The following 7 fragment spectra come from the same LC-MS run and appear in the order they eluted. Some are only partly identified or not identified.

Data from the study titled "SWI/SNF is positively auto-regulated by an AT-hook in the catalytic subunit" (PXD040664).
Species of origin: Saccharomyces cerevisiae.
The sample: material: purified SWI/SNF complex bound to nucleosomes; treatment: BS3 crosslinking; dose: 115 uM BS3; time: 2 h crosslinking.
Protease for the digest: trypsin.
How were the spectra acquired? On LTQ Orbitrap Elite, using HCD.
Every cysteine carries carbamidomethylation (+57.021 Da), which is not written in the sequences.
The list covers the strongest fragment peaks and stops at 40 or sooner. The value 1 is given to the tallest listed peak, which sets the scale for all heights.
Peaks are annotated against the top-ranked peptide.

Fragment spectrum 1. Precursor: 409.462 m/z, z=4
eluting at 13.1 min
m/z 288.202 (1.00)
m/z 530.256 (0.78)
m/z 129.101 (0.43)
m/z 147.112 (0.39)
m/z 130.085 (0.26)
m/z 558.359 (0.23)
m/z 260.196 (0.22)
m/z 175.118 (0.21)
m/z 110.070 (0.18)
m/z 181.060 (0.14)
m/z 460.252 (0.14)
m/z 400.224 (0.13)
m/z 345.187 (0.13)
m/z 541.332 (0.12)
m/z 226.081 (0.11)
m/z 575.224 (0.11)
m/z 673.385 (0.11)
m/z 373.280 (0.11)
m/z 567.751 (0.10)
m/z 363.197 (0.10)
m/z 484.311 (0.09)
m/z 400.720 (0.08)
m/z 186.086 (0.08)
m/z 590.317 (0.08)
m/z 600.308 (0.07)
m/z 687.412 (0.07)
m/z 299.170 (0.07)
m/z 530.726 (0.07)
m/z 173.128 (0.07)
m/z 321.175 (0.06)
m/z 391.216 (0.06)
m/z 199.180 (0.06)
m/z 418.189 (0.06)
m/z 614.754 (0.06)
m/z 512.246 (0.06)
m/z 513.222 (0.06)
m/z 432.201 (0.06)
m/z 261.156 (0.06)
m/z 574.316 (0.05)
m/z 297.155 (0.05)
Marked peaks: [(110.070, "immonium H"), (129.101, "y1-H2O"), (130.085, "y1-NH3"), (147.112, "y1"), (226.081, "b2-NH3"), (260.196, "y2"), (299.170, "internal GQL"), (373.280, "y3"), (484.311, "y4-NH3"), (530.726, "b9-NH3²⁺"), (541.332, "y5-NH3"), (558.359, "y5"), (567.751, "b10²⁺"), (575.224, "b5-NH3"), (673.385, "y6")]
What it could be:
* QNPHDKNQN(+0.98)GQLLK (80%)

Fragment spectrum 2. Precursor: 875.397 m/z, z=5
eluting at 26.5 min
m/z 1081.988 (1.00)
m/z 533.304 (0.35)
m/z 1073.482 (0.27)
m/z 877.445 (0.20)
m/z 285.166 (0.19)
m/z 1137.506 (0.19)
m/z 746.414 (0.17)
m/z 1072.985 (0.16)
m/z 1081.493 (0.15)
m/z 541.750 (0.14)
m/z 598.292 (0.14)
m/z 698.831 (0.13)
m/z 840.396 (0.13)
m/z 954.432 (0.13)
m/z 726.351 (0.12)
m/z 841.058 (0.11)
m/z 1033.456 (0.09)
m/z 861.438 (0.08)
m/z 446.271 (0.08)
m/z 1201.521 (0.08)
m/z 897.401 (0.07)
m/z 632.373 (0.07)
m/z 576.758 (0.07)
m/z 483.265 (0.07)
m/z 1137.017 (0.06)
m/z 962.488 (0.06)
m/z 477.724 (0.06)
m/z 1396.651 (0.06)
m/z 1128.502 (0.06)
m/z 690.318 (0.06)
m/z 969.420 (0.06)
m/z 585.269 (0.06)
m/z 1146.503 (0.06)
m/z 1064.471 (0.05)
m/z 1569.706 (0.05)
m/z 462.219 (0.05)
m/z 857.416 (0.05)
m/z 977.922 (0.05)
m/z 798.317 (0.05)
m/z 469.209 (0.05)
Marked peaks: [(285.166, "b2"), (446.271, "y4"), (469.209, "b8-NH3²⁺"), (477.724, "b8²⁺"), (483.265, "b4"), (533.304, "y5"), (541.750, "b9²⁺"), (576.758, "b10-NH3²⁺"), (585.269, "b10²⁺"), (598.292, "b5"), (632.373, "y6"), (690.318, "b12-NH3²⁺"), (698.831, "b12²⁺"), (726.351, "b6"), (746.414, "y7"), (840.396, "b7"), (861.438, "y8"), (897.401, "y16²⁺"), (954.432, "b8"), (962.488, "y9"), (969.420, "b18-NH3²⁺"), (977.922, "b18²⁺"), (1033.456, "y19²⁺"), (1064.471, "b9-H2O"), (1072.985, "y20-H2O²⁺"), (1073.482, "y20-NH3²⁺"), (1081.988, "y20²⁺"), (1137.017, "y21-H2O²⁺"), (1137.506, "y21-NH3²⁺"), (1201.521, "y22-NH3²⁺"), (1396.651, "b12"), (1569.706, "y14")]
What it could be:
* RQPTDQNNQSNLN(+0.98)GGNNTQQPGTNSHYNNTN(+0.98)TDNVSGLTR (25%)
* RQPTDQNNQSNLN(+0.98)GGNNTQQPGTNSHYN(+0.98)NTNTDNVSGLTR (25%)
* RQPTDQNNQSNLN(+0.98)GGNNTQQPGTNSHYNN(+0.98)TNTDNVSGLTR (20%)
* RQPTDQNNQSNLNGGNNTQQPGTNSHYN(+0.98)NTNTDNVSGLTR picked at isotope +1 (10%)

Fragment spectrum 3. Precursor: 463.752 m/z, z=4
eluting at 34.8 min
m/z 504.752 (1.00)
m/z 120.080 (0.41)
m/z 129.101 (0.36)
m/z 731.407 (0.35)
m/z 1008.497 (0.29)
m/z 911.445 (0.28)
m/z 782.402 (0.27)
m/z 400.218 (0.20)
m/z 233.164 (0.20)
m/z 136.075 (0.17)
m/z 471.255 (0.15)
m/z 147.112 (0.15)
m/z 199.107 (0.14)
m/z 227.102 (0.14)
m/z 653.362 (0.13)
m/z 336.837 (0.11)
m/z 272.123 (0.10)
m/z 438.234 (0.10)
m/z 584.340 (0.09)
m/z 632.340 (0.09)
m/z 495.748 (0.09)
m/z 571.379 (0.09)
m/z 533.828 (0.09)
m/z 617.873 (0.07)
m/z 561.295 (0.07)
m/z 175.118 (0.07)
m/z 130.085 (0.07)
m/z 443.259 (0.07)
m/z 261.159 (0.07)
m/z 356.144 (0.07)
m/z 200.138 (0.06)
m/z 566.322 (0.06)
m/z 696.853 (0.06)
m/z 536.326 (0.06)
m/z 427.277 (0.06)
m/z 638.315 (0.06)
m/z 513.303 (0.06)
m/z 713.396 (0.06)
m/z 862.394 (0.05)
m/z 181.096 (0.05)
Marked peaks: [(120.080, "immonium F"), (129.101, "y1-H2O"), (130.085, "y1-NH3"), (147.112, "y1"), (199.107, "internal PE-CO"), (200.138, "internal AK"), (227.102, "internal PE"), (233.164, "a2"), (261.159, "b2"), (272.123, "internal N(+0.98)GV"), (336.837, "y9³⁺"), (356.144, "internal PEE"), (400.218, "internal KN(+0.98)GV"), (438.234, "y4"), (495.748, "y9-H2O²⁺"), (504.752, "y9²⁺"), (561.295, "y10²⁺"), (632.340, "b6"), (653.362, "y6"), (696.853, "y13²⁺"), (713.396, "b7-H2O"), (731.407, "b7"), (782.402, "y7"), (911.445, "y8"), (1008.497, "y9")]
What it could be:
* FLAKN(+0.98)GVIPEESKGSFK (98%)
Explained intensity: 80%; Species: Saccharomyces cerevisiae

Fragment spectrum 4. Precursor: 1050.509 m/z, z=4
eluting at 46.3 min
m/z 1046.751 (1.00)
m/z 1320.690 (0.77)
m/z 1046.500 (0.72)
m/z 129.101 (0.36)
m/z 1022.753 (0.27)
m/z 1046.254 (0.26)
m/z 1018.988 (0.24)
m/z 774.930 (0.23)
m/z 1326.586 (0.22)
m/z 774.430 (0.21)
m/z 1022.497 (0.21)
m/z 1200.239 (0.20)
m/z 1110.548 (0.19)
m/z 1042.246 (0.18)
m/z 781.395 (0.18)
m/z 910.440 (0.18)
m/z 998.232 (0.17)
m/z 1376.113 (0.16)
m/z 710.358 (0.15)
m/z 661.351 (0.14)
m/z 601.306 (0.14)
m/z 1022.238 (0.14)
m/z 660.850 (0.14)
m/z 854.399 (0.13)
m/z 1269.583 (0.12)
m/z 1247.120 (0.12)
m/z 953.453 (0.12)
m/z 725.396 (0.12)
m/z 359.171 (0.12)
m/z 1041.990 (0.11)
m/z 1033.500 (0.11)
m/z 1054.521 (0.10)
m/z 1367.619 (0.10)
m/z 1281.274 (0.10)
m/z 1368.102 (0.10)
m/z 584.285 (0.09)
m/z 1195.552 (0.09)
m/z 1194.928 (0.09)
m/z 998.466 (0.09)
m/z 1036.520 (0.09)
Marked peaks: [(359.171, "b3"), (584.285, "b5-NH3"), (601.306, "b5"), (660.850, "y11²⁺"), (661.351, "y11²⁺ M+1"), (710.358, "y5"), (774.430, "y13²⁺"), (774.930, "y13²⁺ M+1"), (781.395, "y6"), (854.399, "b15²⁺"), (910.440, "y7"), (953.453, "y25³⁺"), (1036.520, "b9-H2O"), (1046.254, "precursor-NH3⁴⁺"), (1046.500, "precursor-NH3⁴⁺ M+1"), (1046.751, "precursor-NH3⁴⁺ M+2"), (1054.521, "b9"), (1110.548, "y9"), (1195.552, "b11-NH3"), (1200.239, "y32³⁺"), (1320.690, "y11"), (1326.586, "b24²⁺"), (1367.619, "b25-NH3²⁺"), (1376.113, "b25²⁺")]
What it could be:
* NPFNKPNIETGENHN(+0.98)GQSISNENDVKPISIEAPQFYR (35%)
* NPFNKPNIETGENHNGQSISNEN(+0.98)DVKPISIEAPQFYR (20%)
* NPFNKPNIETGENHNGQSISN(+0.98)ENDVKPISIEAPQFYR (20%)
* NPFNKPNIETGEN(+0.98)HNGQSISNENDVKPISIEAPQFYR (5%)
The fragments leave the site open.

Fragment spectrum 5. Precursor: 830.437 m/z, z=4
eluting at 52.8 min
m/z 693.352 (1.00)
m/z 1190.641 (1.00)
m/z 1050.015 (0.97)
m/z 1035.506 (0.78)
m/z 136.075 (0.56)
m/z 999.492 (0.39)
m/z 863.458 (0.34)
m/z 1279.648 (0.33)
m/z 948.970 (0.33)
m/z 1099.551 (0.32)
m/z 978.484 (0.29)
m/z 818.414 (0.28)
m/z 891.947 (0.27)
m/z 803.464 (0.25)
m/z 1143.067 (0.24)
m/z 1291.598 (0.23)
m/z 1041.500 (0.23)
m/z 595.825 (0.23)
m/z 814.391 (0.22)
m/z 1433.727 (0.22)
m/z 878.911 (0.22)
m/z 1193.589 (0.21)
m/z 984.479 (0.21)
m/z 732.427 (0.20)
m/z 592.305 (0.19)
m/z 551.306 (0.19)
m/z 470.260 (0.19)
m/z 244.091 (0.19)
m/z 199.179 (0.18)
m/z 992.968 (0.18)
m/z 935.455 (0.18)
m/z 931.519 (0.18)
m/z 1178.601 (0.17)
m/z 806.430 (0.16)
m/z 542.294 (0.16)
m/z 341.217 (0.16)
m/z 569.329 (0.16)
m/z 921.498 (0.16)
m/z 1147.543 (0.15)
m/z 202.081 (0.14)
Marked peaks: [(136.075, "immonium Y"), (244.091, "internal NE"), (551.306, "b10-H2O²⁺"), (732.427, "b6"), (803.464, "b7"), (818.414, "y14²⁺"), (891.947, "y15²⁺"), (931.519, "b8"), (948.970, "y16²⁺"), (999.492, "y17²⁺"), (1041.500, "y18-NH3²⁺"), (1050.015, "y18²⁺"), (1099.551, "y19²⁺"), (1143.067, "y20²⁺"), (1178.601, "y10"), (1193.589, "y21²⁺"), (1279.648, "y11")]
What it could be:
* YLKDVLAQTSVTTNFNEITNTDETITTKR picked at isotope +2 (90%)
Explained intensity: 44%; Species: Saccharomyces cerevisiae

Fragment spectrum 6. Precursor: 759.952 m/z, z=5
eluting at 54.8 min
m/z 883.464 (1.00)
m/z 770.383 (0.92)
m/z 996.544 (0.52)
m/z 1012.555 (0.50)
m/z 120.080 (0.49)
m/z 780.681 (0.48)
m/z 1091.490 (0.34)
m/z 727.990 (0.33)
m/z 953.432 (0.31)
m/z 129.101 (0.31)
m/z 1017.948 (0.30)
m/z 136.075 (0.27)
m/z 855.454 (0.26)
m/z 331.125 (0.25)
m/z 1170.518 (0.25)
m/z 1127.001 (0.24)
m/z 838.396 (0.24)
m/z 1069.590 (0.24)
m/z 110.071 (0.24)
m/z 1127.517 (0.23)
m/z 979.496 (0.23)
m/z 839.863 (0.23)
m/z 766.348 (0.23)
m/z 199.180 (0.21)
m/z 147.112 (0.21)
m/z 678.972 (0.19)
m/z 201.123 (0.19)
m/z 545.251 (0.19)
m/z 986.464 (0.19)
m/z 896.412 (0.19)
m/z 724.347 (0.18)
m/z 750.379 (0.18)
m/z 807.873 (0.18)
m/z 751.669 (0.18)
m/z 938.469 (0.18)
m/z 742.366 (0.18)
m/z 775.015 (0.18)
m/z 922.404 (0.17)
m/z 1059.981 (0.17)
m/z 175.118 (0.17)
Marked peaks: [(110.071, "immonium H"), (120.080, "immonium F"), (129.101, "y1-H2O"), (136.075, "immonium Y"), (147.112, "y1"), (331.125, "internal TND"), (545.251, "y10²⁺"), (678.972, "y18³⁺"), (724.347, "y7"), (727.990, "y19³⁺"), (751.669, "y20³⁺"), (766.348, "y14²⁺"), (770.383, "b6"), (780.681, "y21³⁺"), (838.396, "y8"), (839.863, "y15²⁺"), (883.464, "b7"), (896.412, "y16²⁺"), (953.432, "y17²⁺"), (986.464, "b25³⁺"), (996.544, "b8"), (1017.948, "y18²⁺"), (1091.490, "y19²⁺"), (1127.001, "y20²⁺"), (1170.518, "y21²⁺")]
What it could be:
* YIHLNELLTNDESAFENLM(+15.99)GNRN(+0.98)NHNSNTSTSK picked at isotope +1 (45%)
* YIHLNELLTN(+0.98)DESAFENLM(+15.99)GNRN(+0.98)NHNSNTSTSK (15%)
* YIHLNELLTN(+0.98)DESAFENLM(+15.99)GN(+0.98)RNNHNSNTSTSK (10%)
* YIHLNELLTN(+0.98)DESAFENLM(+15.99)GNRNN(+0.98)HNSNTSTSK (10%)
Species: Saccharomyces cerevisiae

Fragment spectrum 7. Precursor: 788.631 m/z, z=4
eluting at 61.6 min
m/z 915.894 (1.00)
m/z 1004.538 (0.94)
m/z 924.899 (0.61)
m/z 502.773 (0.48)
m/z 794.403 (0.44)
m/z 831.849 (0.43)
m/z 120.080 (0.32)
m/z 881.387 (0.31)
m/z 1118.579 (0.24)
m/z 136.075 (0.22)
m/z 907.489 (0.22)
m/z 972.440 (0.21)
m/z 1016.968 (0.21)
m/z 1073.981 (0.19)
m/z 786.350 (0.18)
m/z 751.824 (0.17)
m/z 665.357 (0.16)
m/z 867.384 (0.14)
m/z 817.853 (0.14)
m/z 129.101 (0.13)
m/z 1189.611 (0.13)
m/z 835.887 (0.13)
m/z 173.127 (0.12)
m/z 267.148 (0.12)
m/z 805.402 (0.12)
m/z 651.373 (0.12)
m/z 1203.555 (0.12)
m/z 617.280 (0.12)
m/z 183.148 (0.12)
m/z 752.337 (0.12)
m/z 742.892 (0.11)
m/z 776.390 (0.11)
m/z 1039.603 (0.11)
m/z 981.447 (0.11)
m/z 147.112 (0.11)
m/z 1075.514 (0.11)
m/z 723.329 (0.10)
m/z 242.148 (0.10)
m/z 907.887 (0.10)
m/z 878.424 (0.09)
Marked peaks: [(120.080, "immonium F"), (129.101, "y1-H2O"), (136.075, "immonium Y"), (147.112, "y1"), (242.148, "internal LQ"), (267.148, "a2"), (502.773, "y8²⁺"), (665.357, "y5"), (723.329, "b11²⁺"), (751.824, "b12²⁺"), (776.390, "y6-H2O"), (794.403, "y6"), (831.849, "b13²⁺"), (867.384, "b22³⁺"), (881.387, "b14²⁺"), (907.489, "y7"), (915.894, "b15-H2O²⁺"), (924.899, "b15²⁺"), (972.440, "b16-H2O²⁺"), (981.447, "b16²⁺"), (1004.538, "y8"), (1016.968, "b17²⁺"), (1073.981, "b18²⁺"), (1118.579, "y9"), (1189.611, "y10"), (1203.555, "b9")]
What it could be:
* FFDVCFHHINQGCVSIANPLENYLQK picked at isotope +1 (99%)
Explained intensity: 81%; Species: Saccharomyces cerevisiae